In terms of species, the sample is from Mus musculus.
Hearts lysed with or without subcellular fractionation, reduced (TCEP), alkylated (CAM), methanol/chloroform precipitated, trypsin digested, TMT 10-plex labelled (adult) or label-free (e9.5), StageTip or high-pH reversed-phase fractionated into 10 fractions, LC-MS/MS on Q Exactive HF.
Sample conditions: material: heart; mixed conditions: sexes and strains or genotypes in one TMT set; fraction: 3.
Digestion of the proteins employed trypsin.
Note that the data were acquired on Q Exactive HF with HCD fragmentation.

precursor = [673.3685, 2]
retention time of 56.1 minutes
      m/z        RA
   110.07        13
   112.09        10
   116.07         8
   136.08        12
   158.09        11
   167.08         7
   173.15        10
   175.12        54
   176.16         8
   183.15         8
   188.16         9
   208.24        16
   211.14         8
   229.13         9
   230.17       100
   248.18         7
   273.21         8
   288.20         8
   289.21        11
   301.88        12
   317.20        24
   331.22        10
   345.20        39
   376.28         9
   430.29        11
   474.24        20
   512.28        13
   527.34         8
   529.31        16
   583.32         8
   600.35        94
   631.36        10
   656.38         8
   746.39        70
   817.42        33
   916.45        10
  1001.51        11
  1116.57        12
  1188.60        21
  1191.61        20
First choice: [TMT6plex]-SLSNDAPSVAR (0.99)
Mods: a TMT 6/10/11-plex tag on the N-terminus
Chemical formula: C53[13C]4H97N16[15N]O20
Monoisotopic mass: 1344.7200 Da
Precursor mass error: +1.8 ppm
Share of listed intensity explained: 64%
From protein: A-kinase anchor protein 6 (Akap6, Q2VEB4)
Protein positions: 1998-2008
Taxon: Mus musculus
Neutral mass: 1344.722 Da
Residues the ladder does not order: S3-N4, P7-S8, V9-A10
Peak labels: immonium R-NH3 = 112.09, y1-NH3 = 158.09, y1 = 175.12, y2-NH3 = 229.13, cleaved tag = 230.17, a1 = 289.21, b1 = 317.20, b2 = 430.29, y5-NH3 = 512.28, y5 = 529.31, y6-NH3 = 583.32, y6 = 600.35, b4 = 631.36, b5 = 746.39, b6 = 817.42, y9 = 916.45, b8 = 1001.51